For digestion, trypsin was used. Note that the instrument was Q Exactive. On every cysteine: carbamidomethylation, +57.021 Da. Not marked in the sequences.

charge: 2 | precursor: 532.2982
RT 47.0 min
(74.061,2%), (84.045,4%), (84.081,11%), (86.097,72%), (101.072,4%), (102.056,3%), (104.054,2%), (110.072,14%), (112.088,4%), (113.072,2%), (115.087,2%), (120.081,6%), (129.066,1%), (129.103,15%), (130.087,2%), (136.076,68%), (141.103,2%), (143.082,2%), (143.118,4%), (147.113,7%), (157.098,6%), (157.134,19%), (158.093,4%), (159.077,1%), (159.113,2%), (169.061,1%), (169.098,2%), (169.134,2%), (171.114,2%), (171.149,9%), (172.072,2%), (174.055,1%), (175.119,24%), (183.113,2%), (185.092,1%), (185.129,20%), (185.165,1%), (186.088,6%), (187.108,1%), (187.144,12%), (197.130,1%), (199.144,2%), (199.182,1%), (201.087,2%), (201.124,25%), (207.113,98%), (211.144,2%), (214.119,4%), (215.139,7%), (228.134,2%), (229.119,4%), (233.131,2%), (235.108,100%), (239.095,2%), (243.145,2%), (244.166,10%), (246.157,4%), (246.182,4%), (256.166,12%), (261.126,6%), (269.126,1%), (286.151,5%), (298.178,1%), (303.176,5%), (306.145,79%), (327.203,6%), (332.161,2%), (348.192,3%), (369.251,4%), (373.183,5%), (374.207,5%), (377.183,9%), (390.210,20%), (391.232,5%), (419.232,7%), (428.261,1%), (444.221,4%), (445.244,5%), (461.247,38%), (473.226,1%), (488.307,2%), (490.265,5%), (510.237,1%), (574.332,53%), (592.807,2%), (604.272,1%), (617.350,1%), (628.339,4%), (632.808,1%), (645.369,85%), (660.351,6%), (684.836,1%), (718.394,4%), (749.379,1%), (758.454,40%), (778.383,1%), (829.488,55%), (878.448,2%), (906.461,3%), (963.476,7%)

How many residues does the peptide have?
10 amino acid residues.

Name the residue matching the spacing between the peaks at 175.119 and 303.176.
The residue matching the gap of 128.057 is glutamine (Q), residue mass 128.059.

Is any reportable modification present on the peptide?
No.

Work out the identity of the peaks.
175.119 [y1 +R], 303.176 [y2 +Q], 390.210 [y3 +S], 461.247 [y4 +A], 574.332 [y5 +L], 645.369 [y6 +A], 758.454 [y7 +L], 829.488 [y8 +A], 235.108 [b2 +AY], 306.145 [b3 +A], 419.232 [b4 +L], 490.265 [b5 +A], 158.093 [y1-NH3], 286.151 [y2-NH3], 373.183 [y3-NH3], 444.221 [y4-NH3], 628.339 [y6-NH3], 207.113 [a2], 391.232 [a4], 157.134 [int. AL-CO], 159.077 [int. AS], 185.129 [int. AL], 256.166 [int. ALA], 348.192 [int. YAL], 369.251 [int. ALAL], 84.045 [imm. Q-NH3], 86.097 [imm. L/I], 101.072 [imm. Q], 112.088 [imm. R-NH3], 136.076 [imm. Y]

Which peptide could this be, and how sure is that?
AYALALASQR
Posterior probability: 99%

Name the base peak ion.
The identity of the m/z 235.108 peak is b2: the first 2 residues (AY), charge 1+.

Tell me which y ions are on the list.
y1, y2, y3, y4, y5, y6, y7 and y8.

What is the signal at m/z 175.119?
The ion at m/z 175.119 is y1, corresponding to the last residue (R), charge 1+.

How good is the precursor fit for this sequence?
Theory gives m/z 532.2984; the error is then -0.3 ppm.